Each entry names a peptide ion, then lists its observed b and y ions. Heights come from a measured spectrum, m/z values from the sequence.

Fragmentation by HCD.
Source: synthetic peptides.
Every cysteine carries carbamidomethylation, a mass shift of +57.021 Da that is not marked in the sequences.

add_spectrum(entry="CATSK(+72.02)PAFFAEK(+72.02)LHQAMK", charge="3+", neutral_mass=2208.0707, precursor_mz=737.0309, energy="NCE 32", peaks=[
    (147.11, 51.71, "y1"),
    (175.10, 8.79, "y3²⁺"),
    (278.15, 28.59, "y2"),
    (349.19, 20.04, "y3"),
    (364.20, 1.35, "y6²⁺"),
    (394.68, 5.83, "b7²⁺"),
    (464.26, 10.77, "y7²⁺"),
    (477.25, 33.20, "y4"),
    (528.78, 6.52, "y8²⁺"),
    (614.31, 61.08, "y5"),
    (637.83, 18.64, "y10²⁺"),
    (641.79, 1.76, "b11²⁺"),
    (711.37, 20.89, "y11²⁺"),
    (727.39, 36.30, "y6"),
    (746.88, 9.80, "y12²⁺"),
    (795.41, 100.00, "y13²⁺"),
    (866.92, 3.93, "b14²⁺"),
    (895.47, 31.20, "y14²⁺"),
    (927.51, 20.18, "y7"),
    (938.98, 7.74, "y15²⁺"),
    (989.51, 4.20, "y16²⁺"),
    (1056.55, 41.02, "y8"),
    (1082.50, 9.97, "b9"),
    (1127.59, 43.97, "y9"),
    (1274.66, 49.61, "y10"),
    (1421.72, 19.02, "y11"),
    (1492.76, 4.54, "y12"),
    (1589.81, 37.96, "y13")
])

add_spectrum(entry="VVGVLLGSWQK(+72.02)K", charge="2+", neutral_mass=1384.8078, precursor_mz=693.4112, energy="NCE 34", peaks=[
    (147.11, 9.58, "y1"),
    (199.14, 45.83, "b2"),
    (256.17, 84.08, "b3"),
    (347.23, 33.20, "y2"),
    (355.23, 16.53, "b4"),
    (459.76, 2.35, "y7²⁺"),
    (468.32, 9.28, "b5"),
    (475.29, 14.82, "y3"),
    (581.40, 1.18, "b6"),
    (661.37, 18.16, "y4"),
    (748.40, 20.17, "y5"),
    (805.42, 100.00, "y6"),
    (918.50, 65.43, "y7"),
    (1031.59, 70.26, "y8"),
    (1130.66, 5.71, "y9"),
    (1187.68, 57.67, "y10"),
    (1286.75, 1.93, "y11")
])

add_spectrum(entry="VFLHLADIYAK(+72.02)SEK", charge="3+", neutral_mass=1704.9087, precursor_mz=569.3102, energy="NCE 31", peaks=[
    (147.11, 39.16, "y1"),
    (247.14, 18.43, "b2"),
    (276.16, 13.28, "y2"),
    (305.69, 1.59, "b5²⁺"),
    (317.67, 12.95, "y5²⁺"),
    (360.23, 1.64, "b3"),
    (363.19, 37.11, "y3"),
    (398.72, 1.30, "b7²⁺"),
    (399.21, 30.86, "y6²⁺"),
    (455.26, 3.00, "b8²⁺"),
    (497.29, 14.78, "b4"),
    (563.30, 59.38, "y4"),
    (572.31, 4.14, "b10²⁺"),
    (610.37, 20.45, "b5"),
    (634.34, 85.50, "y5"),
    (673.85, 12.45, "y11²⁺"),
    (681.41, 21.09, "b6"),
    (780.41, 3.83, "b13²⁺"),
    (796.44, 77.54, "b7"),
    (797.40, 100.00, "y6"),
    (803.93, 4.35, "y13²⁺"),
    (909.52, 36.30, "b8"),
    (1025.52, 9.16, "y8"),
    (1072.58, 11.58, "b9"),
    (1096.55, 6.91, "y9"),
    (1143.62, 0.53, "b10"),
    (1209.64, 7.42, "y10")
])

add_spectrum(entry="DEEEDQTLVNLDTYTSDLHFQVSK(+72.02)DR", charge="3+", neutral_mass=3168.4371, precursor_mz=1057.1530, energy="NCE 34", peaks=[
    (175.12, 88.13, "y1"),
    (245.08, 100.00, "b2"),
    (290.15, 13.85, "y2"),
    (374.12, 64.16, "b3"),
    (503.16, 21.13, "b4"),
    (577.29, 63.04, "y4"),
    (618.19, 13.45, "b5"),
    (676.36, 41.41, "y5"),
    (804.42, 62.55, "y6"),
    (834.40, 10.45, "y13²⁺"),
    (847.30, 13.01, "b7"),
    (884.93, 9.94, "y14²⁺"),
    (942.44, 14.62, "y15²⁺"),
    (951.49, 91.21, "y7"),
    (1056.01, 19.52, "y17²⁺"),
    (1088.55, 76.90, "y8"),
    (1105.54, 13.60, "y18²⁺"),
    (1201.63, 44.70, "y9"),
    (1316.66, 13.04, "y10"),
    (1403.69, 36.38, "y11"),
    (1504.74, 42.43, "y12"),
    (1768.85, 11.75, "y14")
])

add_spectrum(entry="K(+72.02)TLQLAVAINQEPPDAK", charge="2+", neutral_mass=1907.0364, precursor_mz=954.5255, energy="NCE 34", peaks=[
    (147.11, 6.69, "y1"),
    (218.15, 9.08, "y2"),
    (302.17, 19.46, "b2"),
    (333.18, 2.94, "y3"),
    (415.26, 13.12, "b3"),
    (430.23, 8.98, "y4"),
    (527.28, 100.00, "y5"),
    (543.31, 8.44, "b4"),
    (656.33, 3.61, "y6"),
    (656.40, 4.11, "b5"),
    (727.43, 4.44, "b6"),
    (898.43, 11.87, "y8"),
    (1011.51, 5.93, "y9"),
    (1082.55, 12.99, "y10"),
    (1181.62, 8.47, "y11"),
    (1252.65, 15.15, "y12"),
    (1365.74, 3.82, "y13")
])

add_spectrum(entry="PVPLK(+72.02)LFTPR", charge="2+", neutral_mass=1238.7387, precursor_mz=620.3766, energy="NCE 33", peaks=[
    (175.12, 9.89, "y1"),
    (197.13, 20.39, "b2"),
    (272.17, 8.04, "y2"),
    (294.18, 2.06, "b3"),
    (373.22, 7.93, "y3"),
    (417.25, 2.14, "y6²⁺"),
    (473.79, 6.23, "y7²⁺"),
    (520.29, 16.15, "y4"),
    (522.32, 60.45, "y8²⁺"),
    (633.37, 29.05, "y5"),
    (833.49, 42.53, "y6"),
    (946.57, 17.76, "y7"),
    (1043.62, 100.00, "y8")
])

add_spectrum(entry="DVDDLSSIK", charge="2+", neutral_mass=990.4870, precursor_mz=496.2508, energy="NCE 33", peaks=[
    (147.11, 40.26, "y1"),
    (215.10, 23.18, "b2"),
    (260.20, 16.33, "y2"),
    (347.23, 16.41, "y3"),
    (434.26, 15.37, "y4"),
    (547.34, 22.51, "y5"),
    (662.37, 20.41, "y6"),
    (777.40, 100.00, "y7")
])

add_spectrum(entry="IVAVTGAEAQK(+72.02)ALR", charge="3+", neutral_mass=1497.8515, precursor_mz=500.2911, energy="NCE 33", peaks=[
    (175.12, 74.76, "y1"),
    (213.16, 53.22, "b2"),
    (280.18, 4.31, "y4²⁺"),
    (284.20, 37.57, "b3"),
    (288.20, 32.10, "y2"),
    (344.21, 6.67, "y5²⁺"),
    (359.24, 69.04, "y3"),
    (379.73, 5.60, "y6²⁺"),
    (383.27, 6.43, "b4"),
    (444.25, 2.83, "y7²⁺"),
    (484.31, 11.32, "b5"),
    (541.33, 11.78, "b6"),
    (559.36, 100.00, "y4"),
    (612.37, 8.51, "b7"),
    (687.41, 79.64, "y5"),
    (741.41, 24.65, "b8"),
    (758.45, 85.60, "y6"),
    (887.49, 44.12, "y7"),
    (940.51, 2.78, "b10"),
    (958.53, 12.49, "y8"),
    (1015.55, 32.84, "y9"),
    (1116.60, 35.30, "y10")
])

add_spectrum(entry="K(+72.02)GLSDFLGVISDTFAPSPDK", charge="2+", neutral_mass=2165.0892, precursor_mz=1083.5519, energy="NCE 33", peaks=[
    (147.11, 11.38, "y1"),
    (258.14, 40.62, "b2"),
    (262.14, 6.70, "y2"),
    (359.19, 52.34, "y3"),
    (371.23, 58.06, "b3"),
    (446.22, 10.43, "y4"),
    (458.26, 9.68, "b4"),
    (543.28, 100.00, "y5"),
    (573.29, 18.16, "b5"),
    (614.31, 34.35, "y6"),
    (720.36, 11.04, "b6"),
    (761.38, 10.64, "y7"),
    (833.44, 4.02, "b7"),
    (862.43, 23.78, "y8"),
    (890.46, 4.11, "b8"),
    (977.46, 10.06, "y9"),
    (989.53, 6.76, "b9"),
    (1064.49, 37.94, "y10"),
    (1177.57, 45.36, "y11"),
    (1276.64, 11.90, "y12"),
    (1333.66, 66.36, "y13"),
    (1446.75, 32.67, "y14"),
    (1593.82, 8.69, "y15"),
    (1795.87, 6.99, "y17")
])